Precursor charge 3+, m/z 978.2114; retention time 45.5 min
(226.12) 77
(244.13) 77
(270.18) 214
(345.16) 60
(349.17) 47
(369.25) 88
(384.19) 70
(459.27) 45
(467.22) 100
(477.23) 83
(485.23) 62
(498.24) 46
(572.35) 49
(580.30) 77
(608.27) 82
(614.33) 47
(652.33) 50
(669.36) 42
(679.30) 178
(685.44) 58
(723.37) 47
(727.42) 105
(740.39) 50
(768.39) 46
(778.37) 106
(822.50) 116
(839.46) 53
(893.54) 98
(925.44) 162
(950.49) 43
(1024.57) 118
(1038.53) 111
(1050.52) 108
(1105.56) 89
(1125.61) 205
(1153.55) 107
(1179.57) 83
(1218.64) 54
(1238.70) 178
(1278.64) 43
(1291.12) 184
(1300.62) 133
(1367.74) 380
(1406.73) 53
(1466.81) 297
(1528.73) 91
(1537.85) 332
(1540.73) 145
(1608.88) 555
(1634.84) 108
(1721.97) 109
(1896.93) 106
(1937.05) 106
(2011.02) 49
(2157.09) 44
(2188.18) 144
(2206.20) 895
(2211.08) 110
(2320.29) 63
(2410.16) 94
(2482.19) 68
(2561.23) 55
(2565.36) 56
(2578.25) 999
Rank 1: GIVVMNIPTANTIAAVELTMAHLINAVR
How sure: 99%
PTMs: none
Molecular formula: C129H222N36O37S2
Calculated mass: 2931.6038 Da
Error: +2.9 ppm
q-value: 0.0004
Fragment assignments: 270.18 is b3; 345.16 is internal VMN; 369.25 is b4; 384.19 is internal PTAN; 459.27 is y4; 485.23 is internal PTANT; 572.35 is y5; 614.33 is b6; 685.44 is y6; 727.42 is b7; 822.50 is y7; 893.54 is y8; 1024.57 is y9; 1125.61 is y10; 1238.70 is y11; 1367.74 is y12; 1466.81 is b15; 1537.85 is y14; 1608.88 is y15; 1721.97 is y16; 1937.05 is y18; 2188.18 is y21-H2O; 2206.20 is y21

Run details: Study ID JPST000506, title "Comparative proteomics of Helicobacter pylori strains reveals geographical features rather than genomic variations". Proteins were subjected to digestion with trypsin.